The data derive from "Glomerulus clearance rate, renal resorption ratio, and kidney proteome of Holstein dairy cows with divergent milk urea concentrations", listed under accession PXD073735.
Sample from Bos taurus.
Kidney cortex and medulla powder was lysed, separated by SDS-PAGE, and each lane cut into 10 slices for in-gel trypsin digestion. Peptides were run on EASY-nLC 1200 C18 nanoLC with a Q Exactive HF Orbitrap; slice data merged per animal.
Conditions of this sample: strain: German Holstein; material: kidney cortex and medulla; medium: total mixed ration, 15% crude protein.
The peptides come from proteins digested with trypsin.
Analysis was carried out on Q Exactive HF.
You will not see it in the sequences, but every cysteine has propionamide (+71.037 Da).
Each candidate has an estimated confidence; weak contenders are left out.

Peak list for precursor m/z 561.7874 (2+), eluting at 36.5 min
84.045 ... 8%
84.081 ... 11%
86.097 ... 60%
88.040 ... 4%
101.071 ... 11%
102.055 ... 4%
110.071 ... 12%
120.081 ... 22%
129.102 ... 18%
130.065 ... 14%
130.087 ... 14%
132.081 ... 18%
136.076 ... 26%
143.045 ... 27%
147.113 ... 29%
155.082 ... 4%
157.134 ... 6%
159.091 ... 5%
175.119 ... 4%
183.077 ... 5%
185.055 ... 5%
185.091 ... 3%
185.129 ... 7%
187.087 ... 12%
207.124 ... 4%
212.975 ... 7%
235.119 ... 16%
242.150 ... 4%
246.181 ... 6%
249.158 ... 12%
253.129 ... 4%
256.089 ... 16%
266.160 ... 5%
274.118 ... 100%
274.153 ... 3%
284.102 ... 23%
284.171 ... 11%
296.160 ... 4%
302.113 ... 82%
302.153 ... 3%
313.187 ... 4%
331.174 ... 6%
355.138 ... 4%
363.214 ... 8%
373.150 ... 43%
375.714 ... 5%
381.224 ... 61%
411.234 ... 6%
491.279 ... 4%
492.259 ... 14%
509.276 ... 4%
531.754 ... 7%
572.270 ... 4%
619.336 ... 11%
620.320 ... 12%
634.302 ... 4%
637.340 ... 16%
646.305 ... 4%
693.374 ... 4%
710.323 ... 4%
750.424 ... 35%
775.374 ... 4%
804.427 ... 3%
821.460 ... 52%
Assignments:
  147.113 y1
  284.171 y2
  381.224 y3
  637.340 y5
  750.424 y6
  375.714 y6^2
  821.460 y7
  411.234 y7^2
  302.113 b2
  373.150 b3
  129.102 y1-H2O
  130.087 y1-NH3
  266.160 y2-H2O
  363.214 y3-H2O
  492.259 y4-NH3
  620.320 y5-NH3
  804.427 y7-NH3
  284.102 b2-H2O
  355.138 b3-H2O
  88.040 a1
  274.118 a2
  157.134 int. AL-CO
  185.129 int. AL
  207.124 int. PH-CO
  235.119 int. PH
  242.150 int. LQ
  313.187 int. ALQ
  84.045 imm Q-NH3
  84.081 imm K-NH3
  86.097 imm L/I
  101.071 imm Q
  110.071 imm H
  159.091 imm W
Possible identities:
* DWALQQPHK	near certain, 99%
Modified residues: none
Error: -1.4 ppm
Intensity explained: 73%
Source protein: Guanidinoacetate N-methyltransferase (GAMT, Q2TBQ3)
Position in protein: 101-109
Protein's organism: Bos taurus
Measured neutral mass: 1121.560 Da
Specificity: one end was not made by the enzyme